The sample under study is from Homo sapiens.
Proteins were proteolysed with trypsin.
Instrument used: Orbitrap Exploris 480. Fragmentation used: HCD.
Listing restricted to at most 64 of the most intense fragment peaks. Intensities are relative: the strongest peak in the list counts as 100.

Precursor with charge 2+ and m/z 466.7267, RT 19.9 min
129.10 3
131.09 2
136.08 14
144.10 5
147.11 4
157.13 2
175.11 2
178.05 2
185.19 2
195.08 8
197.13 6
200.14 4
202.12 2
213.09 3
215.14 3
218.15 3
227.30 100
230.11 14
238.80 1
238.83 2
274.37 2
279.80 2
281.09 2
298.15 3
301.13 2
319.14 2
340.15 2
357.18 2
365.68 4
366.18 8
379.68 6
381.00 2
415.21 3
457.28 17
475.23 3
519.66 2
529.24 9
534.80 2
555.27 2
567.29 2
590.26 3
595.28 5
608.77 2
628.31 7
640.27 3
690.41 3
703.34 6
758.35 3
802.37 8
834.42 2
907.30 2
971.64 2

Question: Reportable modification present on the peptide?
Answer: No modifications to list.

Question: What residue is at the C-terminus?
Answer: Glycine (G).

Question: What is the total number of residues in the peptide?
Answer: Its length is 8 residues.

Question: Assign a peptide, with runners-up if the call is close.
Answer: TQIDHYVG 98%

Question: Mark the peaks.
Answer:
mz,ion
136.08,immonium Y
175.11,y2
202.12,a2
213.09,b2-NH3
230.11,b2
298.15,b5^2
357.18,int QID
366.18,int IDH
379.68,b6^2
475.23,y4
529.24,int IDHY
567.29,a5
590.26,y5
595.28,b5
703.34,y6
758.35,b6